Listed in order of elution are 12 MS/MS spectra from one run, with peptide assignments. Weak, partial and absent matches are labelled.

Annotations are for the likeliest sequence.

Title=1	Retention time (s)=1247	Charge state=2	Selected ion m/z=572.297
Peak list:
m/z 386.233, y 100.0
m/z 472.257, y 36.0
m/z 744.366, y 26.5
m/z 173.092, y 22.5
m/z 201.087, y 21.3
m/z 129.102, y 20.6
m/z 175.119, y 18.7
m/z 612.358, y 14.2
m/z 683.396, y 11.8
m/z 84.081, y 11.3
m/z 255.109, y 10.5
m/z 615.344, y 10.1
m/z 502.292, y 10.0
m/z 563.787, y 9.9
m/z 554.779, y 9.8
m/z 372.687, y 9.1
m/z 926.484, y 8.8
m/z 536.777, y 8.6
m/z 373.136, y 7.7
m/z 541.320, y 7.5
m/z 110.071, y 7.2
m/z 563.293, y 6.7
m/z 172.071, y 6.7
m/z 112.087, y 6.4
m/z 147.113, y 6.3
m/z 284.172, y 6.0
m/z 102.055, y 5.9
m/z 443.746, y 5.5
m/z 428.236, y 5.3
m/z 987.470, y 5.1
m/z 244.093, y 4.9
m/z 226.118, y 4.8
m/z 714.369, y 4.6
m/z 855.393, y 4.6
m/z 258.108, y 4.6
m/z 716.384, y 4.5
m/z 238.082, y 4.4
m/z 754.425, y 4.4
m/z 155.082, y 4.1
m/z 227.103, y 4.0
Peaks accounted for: y1 +R = 175.119, y7++ = 386.233, y8++ +D = 443.746, y9++ +G = 472.257, y10++ +E = 536.777, b2 +AE = 201.087, b3 +G = 258.108, b4 +D = 373.136, y3-NH3 = 428.236, y4-NH3 = 541.320, y5-NH3 = 612.358, y6-NH3 = 683.396, y7-NH3 = 754.425, y9-NH3 = 926.484, a2 = 173.092, precursor-H2O++ = 563.293, precursor-NH3++ = 563.787, internal GDA = 244.093, imm. E = 102.055, imm. R-NH3 = 112.087
Peptide: AEGDAAALNRR (almost certain)
Monoisotopic mass: 1142.5792 Da; Share of listed intensity explained: 65%; Taxon: Mus musculus; Neutral mass: 1142.579 Da

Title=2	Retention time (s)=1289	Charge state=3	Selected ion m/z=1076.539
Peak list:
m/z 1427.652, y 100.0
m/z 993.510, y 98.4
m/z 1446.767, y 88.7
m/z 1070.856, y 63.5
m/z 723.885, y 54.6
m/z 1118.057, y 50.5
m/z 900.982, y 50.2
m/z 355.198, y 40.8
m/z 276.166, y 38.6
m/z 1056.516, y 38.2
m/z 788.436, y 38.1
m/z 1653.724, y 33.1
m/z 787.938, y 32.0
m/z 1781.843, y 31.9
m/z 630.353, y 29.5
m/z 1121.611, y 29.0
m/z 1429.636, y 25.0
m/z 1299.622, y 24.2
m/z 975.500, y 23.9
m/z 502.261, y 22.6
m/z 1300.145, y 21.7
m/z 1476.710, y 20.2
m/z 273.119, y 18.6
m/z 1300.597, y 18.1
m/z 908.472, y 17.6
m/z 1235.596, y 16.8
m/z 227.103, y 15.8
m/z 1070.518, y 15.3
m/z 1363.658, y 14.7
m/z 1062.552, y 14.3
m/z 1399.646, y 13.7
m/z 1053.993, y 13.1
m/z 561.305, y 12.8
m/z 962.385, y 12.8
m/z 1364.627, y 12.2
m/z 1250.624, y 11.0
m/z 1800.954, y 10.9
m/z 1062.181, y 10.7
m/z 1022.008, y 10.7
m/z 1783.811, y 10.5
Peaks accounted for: y2 +TR = 276.166, y4 +PE = 502.261, y5 +K = 630.353, y8 +PHE = 993.510, y9 +K = 1121.611, y9++ = 561.305, y10 +E = 1250.624, y12 +PV = 1446.767, y12++ = 723.885, y13++ +K = 787.938, y15 +PE = 1800.954, y15++ = 900.982, b3 +SNA = 273.119, b10 = 1056.516, b14 = 1427.652, b16 +PE = 1653.724, b17 +K = 1781.843, b20++ +PVE = 1053.993, b21++ +K = 1118.057, b24++ +PHE = 1299.622, b25++ +K = 1363.658, b27++ +PE = 1476.710, y8-H2O = 975.500, a14 = 1399.646, precursor-H2O+++ = 1070.518, precursor-NH3+++ = 1070.856, internal PE = 227.103, internal PEK = 355.198, y13++ iso1 = 788.436
Peptide: SNAVSPTRNEENGAPEKPVEKPHEKPETR (highly likely)
Monoisotopic mass: 3226.5967 Da; Share of listed intensity explained: 86%; Taxon: Mus musculus; Neutral mass: 3226.595 Da

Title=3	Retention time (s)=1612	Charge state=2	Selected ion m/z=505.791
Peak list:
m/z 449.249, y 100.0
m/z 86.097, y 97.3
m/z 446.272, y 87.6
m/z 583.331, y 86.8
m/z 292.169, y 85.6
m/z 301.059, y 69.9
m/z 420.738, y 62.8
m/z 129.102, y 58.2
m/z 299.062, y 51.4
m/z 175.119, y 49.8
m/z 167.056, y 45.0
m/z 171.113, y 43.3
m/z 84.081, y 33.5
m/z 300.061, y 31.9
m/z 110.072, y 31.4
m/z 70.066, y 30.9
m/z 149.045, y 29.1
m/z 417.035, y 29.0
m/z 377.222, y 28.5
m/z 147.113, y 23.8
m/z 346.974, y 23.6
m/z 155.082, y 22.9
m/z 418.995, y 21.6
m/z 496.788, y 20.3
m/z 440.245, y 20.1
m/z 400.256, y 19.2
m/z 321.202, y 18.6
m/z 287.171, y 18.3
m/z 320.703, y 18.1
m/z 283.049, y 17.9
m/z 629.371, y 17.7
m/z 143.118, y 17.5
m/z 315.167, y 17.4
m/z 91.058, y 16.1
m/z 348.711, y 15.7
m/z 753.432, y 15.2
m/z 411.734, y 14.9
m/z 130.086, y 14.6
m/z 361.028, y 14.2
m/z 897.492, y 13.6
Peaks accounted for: y1 +R = 175.119, y4 +GTL = 446.272, y5 +H = 583.331, y5++ = 292.169, y6++ +L = 348.711, y7 +G = 753.432, y7++ = 377.222, y8++ +S = 420.738, y9 +G = 897.492, y9++ = 449.249, b2 +LG = 171.113, b4 +SG = 315.167, y8-H2O++ = 411.734, y9-H2O++ = 440.245, a2 = 143.118, a4 = 287.171, precursor-H2O++ = 496.788, imm. L/I = 86.097, imm. H = 110.072
Peptide: LGSGLHGTLR (almost certain)
Monoisotopic mass: 1009.5669 Da; Share of listed intensity explained: 58%; Taxon: Mus musculus; Neutral mass: 1009.567 Da

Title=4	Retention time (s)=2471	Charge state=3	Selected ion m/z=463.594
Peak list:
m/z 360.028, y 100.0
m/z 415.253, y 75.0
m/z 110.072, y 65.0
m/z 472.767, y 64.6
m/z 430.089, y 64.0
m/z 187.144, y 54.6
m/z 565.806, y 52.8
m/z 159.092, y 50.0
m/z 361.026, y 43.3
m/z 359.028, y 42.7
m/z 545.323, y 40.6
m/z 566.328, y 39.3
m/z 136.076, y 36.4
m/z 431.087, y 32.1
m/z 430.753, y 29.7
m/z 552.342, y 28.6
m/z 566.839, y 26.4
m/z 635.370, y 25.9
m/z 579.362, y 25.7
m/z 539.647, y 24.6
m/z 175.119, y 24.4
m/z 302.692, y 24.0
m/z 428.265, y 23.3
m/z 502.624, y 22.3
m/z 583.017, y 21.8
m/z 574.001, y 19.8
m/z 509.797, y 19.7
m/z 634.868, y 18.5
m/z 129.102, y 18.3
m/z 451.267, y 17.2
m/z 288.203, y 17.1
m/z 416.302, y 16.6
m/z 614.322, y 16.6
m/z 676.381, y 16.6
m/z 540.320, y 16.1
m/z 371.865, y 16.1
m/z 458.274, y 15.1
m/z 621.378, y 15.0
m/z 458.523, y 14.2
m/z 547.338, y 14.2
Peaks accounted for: y4 = 547.338, y5 +E = 676.381, b5 = 614.322, y1-H2O = 129.102
Peptide: DLRTQVELMRK (highly likely)
Monoisotopic mass: 1387.7606 Da; Share of listed intensity explained: 5%; Taxon: Mus musculus; Neutral mass: 1387.760 Da

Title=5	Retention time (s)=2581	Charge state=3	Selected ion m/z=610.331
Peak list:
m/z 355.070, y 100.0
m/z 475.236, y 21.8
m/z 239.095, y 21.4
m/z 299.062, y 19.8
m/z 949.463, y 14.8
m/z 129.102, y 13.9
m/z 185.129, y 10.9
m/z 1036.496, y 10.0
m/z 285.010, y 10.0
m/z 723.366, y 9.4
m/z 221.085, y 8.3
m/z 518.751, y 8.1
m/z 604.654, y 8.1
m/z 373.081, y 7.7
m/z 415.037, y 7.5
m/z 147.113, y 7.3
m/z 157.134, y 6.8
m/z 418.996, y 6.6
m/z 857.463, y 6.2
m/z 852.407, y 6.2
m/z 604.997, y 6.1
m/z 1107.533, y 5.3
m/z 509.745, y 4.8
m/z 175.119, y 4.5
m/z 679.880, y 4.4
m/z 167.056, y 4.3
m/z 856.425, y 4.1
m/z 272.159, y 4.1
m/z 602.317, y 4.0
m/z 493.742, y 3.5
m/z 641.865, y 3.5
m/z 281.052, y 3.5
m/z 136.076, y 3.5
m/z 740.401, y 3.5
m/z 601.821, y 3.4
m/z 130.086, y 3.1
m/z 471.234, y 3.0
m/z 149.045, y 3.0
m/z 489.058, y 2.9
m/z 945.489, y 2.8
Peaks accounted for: y1 +R = 175.119, y12++ = 679.880, b4 = 471.234, b8 = 856.425, y7-NH3 = 857.463, precursor-NH3+++ = 604.654
Peptide: RAQDASLNVPERAVFR (about even)
Neutral mass: 1827.971 Da
Another precursor seems to contribute: IASPEGQDYLK [z=2] - y1 = 147.113, b2 = 185.129, b3 = 272.159, y6 = 723.366, y7 = 852.407, y8 = 949.463, y9 = 1036.496, y10 = 1107.533

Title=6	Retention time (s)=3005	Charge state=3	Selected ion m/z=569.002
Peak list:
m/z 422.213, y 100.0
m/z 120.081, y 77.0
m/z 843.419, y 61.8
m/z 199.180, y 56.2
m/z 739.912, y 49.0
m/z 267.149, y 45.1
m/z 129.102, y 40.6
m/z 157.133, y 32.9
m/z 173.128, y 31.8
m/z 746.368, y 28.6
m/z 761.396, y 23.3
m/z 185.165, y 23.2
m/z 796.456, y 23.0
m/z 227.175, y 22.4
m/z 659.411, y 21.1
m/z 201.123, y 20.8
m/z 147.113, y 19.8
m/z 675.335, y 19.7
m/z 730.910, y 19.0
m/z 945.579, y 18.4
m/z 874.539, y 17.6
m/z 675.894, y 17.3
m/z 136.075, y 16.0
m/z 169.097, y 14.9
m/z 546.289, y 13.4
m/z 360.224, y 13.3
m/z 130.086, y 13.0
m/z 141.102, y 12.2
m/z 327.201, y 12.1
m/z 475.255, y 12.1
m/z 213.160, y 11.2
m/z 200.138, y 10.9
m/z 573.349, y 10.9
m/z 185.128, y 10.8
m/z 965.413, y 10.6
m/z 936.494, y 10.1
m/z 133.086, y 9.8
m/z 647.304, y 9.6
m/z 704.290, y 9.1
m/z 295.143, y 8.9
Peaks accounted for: y1 +K = 147.113, y6 = 659.411, y8 +SK = 874.539, y9 +A = 945.579, y11++ +SL = 573.349, y14++ +EGF = 739.912, y15++ +L = 796.456, b2 +IL = 227.175, y1-H2O = 129.102, y1-NH3 = 130.086, y14-H2O++ = 730.910, a2 = 199.180, imm. F = 120.081
Peptide: ILEGFSLASKPLSSKK (highly likely)
Monoisotopic mass: 1703.9822 Da; Share of listed intensity explained: 40%; Taxon: Mus musculus; Neutral mass: 1703.984 Da

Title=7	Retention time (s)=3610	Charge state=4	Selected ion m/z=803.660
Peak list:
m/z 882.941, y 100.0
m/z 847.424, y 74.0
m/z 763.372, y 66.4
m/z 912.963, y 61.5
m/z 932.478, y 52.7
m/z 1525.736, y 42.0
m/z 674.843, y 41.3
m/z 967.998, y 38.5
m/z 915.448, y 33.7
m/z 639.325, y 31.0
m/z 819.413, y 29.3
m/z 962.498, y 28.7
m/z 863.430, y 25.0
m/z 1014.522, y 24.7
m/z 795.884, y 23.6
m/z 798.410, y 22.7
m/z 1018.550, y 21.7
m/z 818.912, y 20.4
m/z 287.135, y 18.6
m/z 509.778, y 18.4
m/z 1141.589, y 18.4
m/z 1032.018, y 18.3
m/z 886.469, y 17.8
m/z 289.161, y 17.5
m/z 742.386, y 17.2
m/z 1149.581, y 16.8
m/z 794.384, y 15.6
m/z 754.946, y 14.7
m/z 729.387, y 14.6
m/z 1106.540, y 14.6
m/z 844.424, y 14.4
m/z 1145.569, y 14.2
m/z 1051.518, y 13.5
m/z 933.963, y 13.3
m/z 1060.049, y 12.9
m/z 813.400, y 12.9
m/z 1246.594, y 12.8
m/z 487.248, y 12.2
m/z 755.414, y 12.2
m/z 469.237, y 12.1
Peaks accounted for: y2 +NR = 289.161, y6 = 742.386, y15++ = 818.912, y16++ +G = 847.424, y17++ +A = 882.941, y18++ +V = 932.478, y19++ +A = 967.998, y20++ +Q = 1032.018, b9 = 1018.550, b9++ = 509.778, b10 +M = 1149.581, b11++ +Q = 639.325, b12++ +A = 674.843, y15++ iso1 = 819.413
Peptide: IHIHLGSPYMQAVAGPMRPASPSAPLQDNR (highly likely)
Monoisotopic mass: 3210.6179 Da; Share of listed intensity explained: 46%; Taxon: Mus musculus; Neutral mass: 3210.611 Da

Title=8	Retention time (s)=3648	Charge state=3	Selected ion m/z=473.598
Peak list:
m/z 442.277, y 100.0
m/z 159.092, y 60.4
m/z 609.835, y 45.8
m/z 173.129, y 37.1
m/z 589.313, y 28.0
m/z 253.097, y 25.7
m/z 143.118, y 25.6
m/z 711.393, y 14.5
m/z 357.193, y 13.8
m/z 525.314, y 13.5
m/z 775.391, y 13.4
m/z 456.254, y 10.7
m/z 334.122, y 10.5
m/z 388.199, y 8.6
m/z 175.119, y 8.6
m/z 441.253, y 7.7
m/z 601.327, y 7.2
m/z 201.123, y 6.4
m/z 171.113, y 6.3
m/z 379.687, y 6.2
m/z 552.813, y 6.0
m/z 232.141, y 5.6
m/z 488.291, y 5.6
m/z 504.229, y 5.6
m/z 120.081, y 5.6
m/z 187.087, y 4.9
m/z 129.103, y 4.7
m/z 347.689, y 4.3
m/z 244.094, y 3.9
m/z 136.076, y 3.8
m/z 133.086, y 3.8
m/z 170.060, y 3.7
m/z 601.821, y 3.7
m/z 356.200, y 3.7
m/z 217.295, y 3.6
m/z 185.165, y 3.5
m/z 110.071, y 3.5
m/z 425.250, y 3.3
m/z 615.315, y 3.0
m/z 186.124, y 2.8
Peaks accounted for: y1 +R = 175.119, y8++ = 488.291, y9++ +E = 552.813, y10++ +N = 609.835, b2 +SI = 201.123, y10-NH3++ = 601.327, a2 = 173.129
Peptide: SINEMLLSRLSR (highly likely)
Monoisotopic mass: 1417.7711 Da; Share of listed intensity explained: 22%; Taxon: Mus musculus; Neutral mass: 1417.772 Da
Another precursor seems to contribute: GLWM[Oxidation]PLGR [z=2] - b2 = 171.113, y2 = 232.141, b3 = 357.193, y4 = 442.277, b4 = 504.229, y5 = 589.313, y6 = 775.391

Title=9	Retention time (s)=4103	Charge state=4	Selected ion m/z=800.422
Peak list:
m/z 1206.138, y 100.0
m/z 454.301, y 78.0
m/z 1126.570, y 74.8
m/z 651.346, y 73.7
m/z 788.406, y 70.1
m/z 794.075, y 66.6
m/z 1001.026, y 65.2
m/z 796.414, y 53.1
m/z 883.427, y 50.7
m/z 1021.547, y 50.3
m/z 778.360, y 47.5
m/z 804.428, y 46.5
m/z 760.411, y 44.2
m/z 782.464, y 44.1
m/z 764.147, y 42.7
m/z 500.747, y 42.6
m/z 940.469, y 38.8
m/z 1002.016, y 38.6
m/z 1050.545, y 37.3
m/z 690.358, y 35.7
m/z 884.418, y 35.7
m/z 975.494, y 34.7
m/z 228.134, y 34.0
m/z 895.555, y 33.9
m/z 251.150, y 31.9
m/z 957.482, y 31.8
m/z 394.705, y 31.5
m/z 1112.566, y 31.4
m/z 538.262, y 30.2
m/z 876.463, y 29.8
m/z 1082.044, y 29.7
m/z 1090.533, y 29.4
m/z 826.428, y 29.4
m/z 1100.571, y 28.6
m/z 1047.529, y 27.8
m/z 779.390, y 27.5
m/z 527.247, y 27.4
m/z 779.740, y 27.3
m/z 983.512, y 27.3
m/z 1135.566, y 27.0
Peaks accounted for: y17++ = 1001.026, y21++ = 1206.138, y21+++ = 804.428, b5 = 538.262, b6 +L = 651.346, b7 +H = 788.406, b7++ = 394.705, b9++ +PD = 500.747, a7 = 760.411
Peptide: HGITELHPDVVSYVSHATQQRLQNLVEK (about even)
Neutral mass: 3197.659 Da

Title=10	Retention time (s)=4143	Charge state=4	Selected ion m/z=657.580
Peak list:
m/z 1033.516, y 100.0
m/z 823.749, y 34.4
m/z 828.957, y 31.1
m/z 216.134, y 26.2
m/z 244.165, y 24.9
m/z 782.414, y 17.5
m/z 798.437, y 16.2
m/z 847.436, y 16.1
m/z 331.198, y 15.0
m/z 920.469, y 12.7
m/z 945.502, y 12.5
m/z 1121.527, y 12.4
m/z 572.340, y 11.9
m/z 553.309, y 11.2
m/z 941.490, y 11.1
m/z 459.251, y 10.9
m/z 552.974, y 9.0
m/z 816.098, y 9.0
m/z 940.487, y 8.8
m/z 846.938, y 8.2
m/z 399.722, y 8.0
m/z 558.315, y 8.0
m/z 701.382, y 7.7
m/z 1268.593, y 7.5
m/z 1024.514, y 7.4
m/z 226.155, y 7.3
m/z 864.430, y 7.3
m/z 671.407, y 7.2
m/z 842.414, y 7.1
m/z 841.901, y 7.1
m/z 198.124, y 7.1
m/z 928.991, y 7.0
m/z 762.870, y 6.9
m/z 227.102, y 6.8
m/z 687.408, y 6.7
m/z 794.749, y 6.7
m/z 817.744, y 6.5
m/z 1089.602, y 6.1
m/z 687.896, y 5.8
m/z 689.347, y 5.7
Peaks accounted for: y2 +PK = 244.165, y3 +S = 331.198, y5 +LQ = 572.340, y6 +E = 701.382, y7 +P = 798.437, y7++ = 399.722, y8 +F = 945.502, y13++ = 782.414, y14++ +E = 846.938, y15++ +F = 920.469, y17++ +PE = 1033.516, y17+++ = 689.347, y21+++ = 823.749, y22+++ +A = 847.436, b15++ = 841.901, y2-H2O = 226.155, y17-H2O++ = 1024.514, internal SK-H2O = 198.124, internal SK = 216.134, internal PE = 227.102
Peptide: SASTSKPEFEFSRLDFPELQSPK (almost certain)
Monoisotopic mass: 2626.2915 Da; Share of listed intensity explained: 65%; Taxon: Mus musculus; Neutral mass: 2626.291 Da

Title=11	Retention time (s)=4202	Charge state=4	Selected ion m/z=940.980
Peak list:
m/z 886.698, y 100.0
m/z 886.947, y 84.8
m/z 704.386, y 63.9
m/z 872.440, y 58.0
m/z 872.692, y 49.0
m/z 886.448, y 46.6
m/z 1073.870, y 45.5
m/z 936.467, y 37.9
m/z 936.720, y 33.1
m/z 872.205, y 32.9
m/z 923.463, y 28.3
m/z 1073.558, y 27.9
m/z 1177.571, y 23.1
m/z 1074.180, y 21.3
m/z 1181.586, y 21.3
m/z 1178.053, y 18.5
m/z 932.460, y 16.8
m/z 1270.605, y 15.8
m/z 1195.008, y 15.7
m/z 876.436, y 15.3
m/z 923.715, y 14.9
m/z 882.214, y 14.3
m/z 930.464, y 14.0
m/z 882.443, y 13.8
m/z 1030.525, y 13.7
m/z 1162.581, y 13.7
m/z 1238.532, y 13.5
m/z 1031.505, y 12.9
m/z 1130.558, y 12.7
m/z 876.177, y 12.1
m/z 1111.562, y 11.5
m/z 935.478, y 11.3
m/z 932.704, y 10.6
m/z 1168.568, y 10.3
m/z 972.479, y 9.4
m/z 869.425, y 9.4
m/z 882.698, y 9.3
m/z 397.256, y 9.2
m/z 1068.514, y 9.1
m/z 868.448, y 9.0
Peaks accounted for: y3 +HIK = 397.256, y13++ = 704.386, y17++ = 935.478, y25+++ = 930.464, y28+++ +GKD = 1030.525, y29+++ +E = 1073.558, y32+++ +PGI = 1162.581, y33+++ +G = 1181.586, y33++++ = 886.448, b10 = 972.479, b22++ = 1177.571, b26+++ = 936.467, b21-NH3++ = 1111.562, b22-H2O++ = 1168.568, precursor-NH3++++ = 936.720, y33++++ iso1 = 886.698, y33++++ iso2 = 886.947
Peptide: AFGPGIEGKDVFREATTDFTVDSRPLTQVGGDHIK (highly likely)
Monoisotopic mass: 3759.8857 Da; Share of listed intensity explained: 54%; Taxon: Mus musculus; Neutral mass: 3759.891 Da

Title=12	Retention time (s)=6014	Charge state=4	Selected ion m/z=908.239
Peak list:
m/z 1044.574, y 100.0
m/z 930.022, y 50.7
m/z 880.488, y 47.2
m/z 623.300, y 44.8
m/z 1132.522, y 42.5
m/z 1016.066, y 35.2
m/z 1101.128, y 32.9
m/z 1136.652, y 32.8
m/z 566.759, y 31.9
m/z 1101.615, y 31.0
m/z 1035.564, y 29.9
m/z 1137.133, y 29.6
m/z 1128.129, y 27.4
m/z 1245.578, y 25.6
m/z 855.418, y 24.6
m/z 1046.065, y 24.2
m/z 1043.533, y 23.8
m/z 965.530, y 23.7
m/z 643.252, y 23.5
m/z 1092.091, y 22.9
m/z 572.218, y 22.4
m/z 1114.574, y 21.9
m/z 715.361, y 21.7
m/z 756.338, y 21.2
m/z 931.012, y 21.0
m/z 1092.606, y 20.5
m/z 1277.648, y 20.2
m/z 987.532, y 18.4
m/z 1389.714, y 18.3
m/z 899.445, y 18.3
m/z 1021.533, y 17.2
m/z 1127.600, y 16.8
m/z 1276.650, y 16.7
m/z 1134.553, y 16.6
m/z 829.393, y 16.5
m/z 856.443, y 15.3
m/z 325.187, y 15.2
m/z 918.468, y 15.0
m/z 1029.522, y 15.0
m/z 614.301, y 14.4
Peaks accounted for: y11 = 1276.650, y16++ = 880.488, y17++ +V = 930.022, y18++ +A = 965.530, y19++ +T = 1016.066, y20++ +G = 1044.574, y21++ +L = 1101.128, y22++ +A = 1136.652, b11 = 1132.522, b11++ = 566.759, b12 +L = 1245.578, b12++ = 623.300, b14++ +LA = 715.361, b29+++ = 987.532, y20-H2O++ = 1035.564, y21-NH3++ = 1092.606, y22-NH3++ = 1128.129, b12-H2O++ = 614.301, y11 iso1 = 1277.648
Peptide: SEVTGTKDQADLLALGTAVGSILLYSTVRGELHSK (highly likely)
Monoisotopic mass: 3628.9312 Da; Share of listed intensity explained: 60%; Taxon: Mus musculus; Neutral mass: 3628.927 Da

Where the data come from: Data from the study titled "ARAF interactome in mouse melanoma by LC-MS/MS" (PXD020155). The sample was taken from Mus musculus. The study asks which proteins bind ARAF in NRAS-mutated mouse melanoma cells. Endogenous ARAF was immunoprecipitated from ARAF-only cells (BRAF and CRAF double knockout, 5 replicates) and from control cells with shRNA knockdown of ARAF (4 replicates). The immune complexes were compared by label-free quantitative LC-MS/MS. Experimental condition: strain: NRAS-mutated mouse melanoma cells; material: cultured melanoma cells; medium: HAM F-12 with 10% fetal bovine serum; extract: anti-ARAF immunoprecipitation, on-bead tryptic digest. The peptides result from digestion with trypsin. Instrument: Q Exactive HF-X, HCD.